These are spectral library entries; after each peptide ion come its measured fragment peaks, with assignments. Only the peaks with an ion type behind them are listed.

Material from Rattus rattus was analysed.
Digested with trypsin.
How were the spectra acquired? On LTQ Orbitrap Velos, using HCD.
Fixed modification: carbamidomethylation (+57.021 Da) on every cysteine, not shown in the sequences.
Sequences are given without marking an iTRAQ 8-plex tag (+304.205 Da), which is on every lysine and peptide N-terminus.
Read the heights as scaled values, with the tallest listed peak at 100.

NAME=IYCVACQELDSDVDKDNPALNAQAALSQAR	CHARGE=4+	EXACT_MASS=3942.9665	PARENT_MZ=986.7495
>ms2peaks
(133.043, 16)(C(cam) immonium) (169.097, 16)(internal PA) (175.119, 21)(y1) (258.108, 17)(internal QE) (289.095, 17)(internal CQ)
(418.293, 71)(b1) (461.247, 59)(y4) (574.332, 44)(y5) (581.358, 37)(b2) (645.369, 87)(y6)
(716.405, 100)(y7) (741.388, 26)(b3) (840.452, 50)(b4) (841.468, 28)(b4 M+1) (844.465, 77)(y8)
(911.493, 70)(b5) (915.502, 39)(y9) (982.256, 18)(parent-H2O⁴⁺) (982.500, 19)(parent-NH3⁴⁺) (1029.546, 66)(y10)
(1071.519, 19)(b6) (1142.636, 19)(y11) (1143.622, 27)(y11 M+1)
Est. probability: 0.99

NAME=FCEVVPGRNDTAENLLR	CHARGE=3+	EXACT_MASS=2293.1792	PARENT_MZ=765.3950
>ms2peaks
(102.055, 10)(E immonium) (133.043, 13)(C(cam) immonium) (158.093, 17)(y1-NH3) (175.119, 100)(y1) (271.177, 10)(y2-NH3)
(290.082, 28)(internal CE) (305.210, 11)(intact tag) (389.149, 22)(internal CEV) (424.283, 13)(a1) (452.279, 39)(b1)
(515.330, 29)(y4) (540.254, 11)(internal PGRND) (612.312, 13)(b2) (678.358, 23)(y12²⁺) (713.357, 11)(a3)
(715.408, 10)(y6) (741.352, 49)(b3) (777.420, 12)(y14²⁺) (816.460, 43)(y7) (840.421, 19)(b4)
(1045.524, 11)(y9) (1338.684, 16)(y12-NH3)
Est. probability: 0.99

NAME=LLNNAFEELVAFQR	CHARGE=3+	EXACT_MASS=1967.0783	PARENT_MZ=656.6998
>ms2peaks
(102.055, 14)(E immonium) (158.092, 11)(y1-NH3) (175.119, 41)(y1) (241.082, 9)(internal EE-H2O) (249.123, 13)(internal FE-CO)
(259.092, 14)(internal EE) (276.134, 10)(internal FQ) (277.118, 19)(internal FE) (286.151, 20)(y2-NH3) (303.177, 9)(y2)
(305.209, 15)(intact tag) (390.298, 12)(a1) (406.160, 9)(internal FEE) (418.294, 100)(b1) (433.219, 9)(y3-NH3)
(450.246, 20)(y3) (521.283, 48)(y4) (531.377, 40)(b2) (620.352, 38)(y5) (645.421, 44)(b3)
(731.462, 11)(a4) (733.436, 20)(y6) (759.464, 50)(b4) (830.501, 35)(b5) (862.477, 16)(y7)
(991.523, 14)(y8)
Est. probability: 0.99

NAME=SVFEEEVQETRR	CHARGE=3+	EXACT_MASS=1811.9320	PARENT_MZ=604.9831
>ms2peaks
(102.055, 58)(E immonium) (112.087, 22)(R-NH3 immonium) (158.092, 11)(y1-NH3) (175.119, 100)(y1) (216.638, 16)(y3²⁺)
(231.098, 10)(internal ET) (241.082, 23)(internal EE-H2O) (249.124, 19)(internal FE-CO) (259.093, 18)(internal EE) (277.119, 30)(internal FE)
(392.242, 67)(b1) (394.723, 25)(y6²⁺) (415.242, 19)(y3-NH3) (463.316, 24)(a2) (473.300, 26)(b2-H2O)
(491.311, 65)(b2) (544.285, 16)(y4-NH3) (610.385, 11)(a3) (638.378, 37)(b3) (672.344, 27)(y5-NH3)
(767.423, 29)(b4) (771.412, 15)(y6-NH3) (896.466, 17)(b5) (900.456, 9)(y7-NH3)
Est. probability: 0.99